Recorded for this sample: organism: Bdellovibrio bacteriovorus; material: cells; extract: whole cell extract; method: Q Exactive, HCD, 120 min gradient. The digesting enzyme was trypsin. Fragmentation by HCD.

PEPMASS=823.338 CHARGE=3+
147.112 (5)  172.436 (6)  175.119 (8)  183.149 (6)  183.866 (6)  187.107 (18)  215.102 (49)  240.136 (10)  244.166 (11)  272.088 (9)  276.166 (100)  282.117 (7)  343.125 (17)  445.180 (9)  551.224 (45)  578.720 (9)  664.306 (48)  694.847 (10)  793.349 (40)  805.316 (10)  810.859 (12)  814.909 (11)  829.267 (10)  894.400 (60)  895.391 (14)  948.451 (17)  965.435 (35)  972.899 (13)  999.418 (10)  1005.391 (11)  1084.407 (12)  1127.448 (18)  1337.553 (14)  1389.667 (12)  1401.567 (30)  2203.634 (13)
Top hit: VDSSAYGSHYSSDM(ox)ATEIC(cam)DTR (highly likely, 90%)
Elemental formula: C99H150N28O42S2
Intensity explained: 65%
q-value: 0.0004
Protein: Uncharacterized protein (Bd2483, Q6MKC1)
Location: 154-175
Observed mass: 2466.992 Da
Stretches of unproven order: V1-D2, S3-Y10, S11-M14, C19-D20
Assignments:
147.112 (5)(?)  172.436 (6)(?)  175.119 (8)(y1)  183.149 (6)(?)  183.866 (6)(?)  187.107 (18)(a2)  215.102 (49)(b2)  240.136 (10)(?)  244.166 (11)(?)  272.088 (9)(?)  276.166 (100)(y2)  282.117 (7)(GSH internal)  343.125 (17)(?)  445.180 (9)(YGSH internal)  551.224 (45)(y4)  578.720 (9)(?)  664.306 (48)(y5)  694.847 (10)(?)  793.349 (40)(y6)  805.316 (10)(?)  810.859 (12)(?)  814.909 (11)(?)  829.267 (10)(?)  894.400 (60)(y7)  895.391 (14)(?)  948.451 (17)(?)  965.435 (35)(y8)  972.899 (13)(?)  999.418 (10)(?)  1005.391 (11)(?)  1084.407 (12)(?)  1127.448 (18)(y20^2)  1337.553 (14)(?)  1389.667 (12)(?)  1401.567 (30)(y12)  2203.634 (13)(?)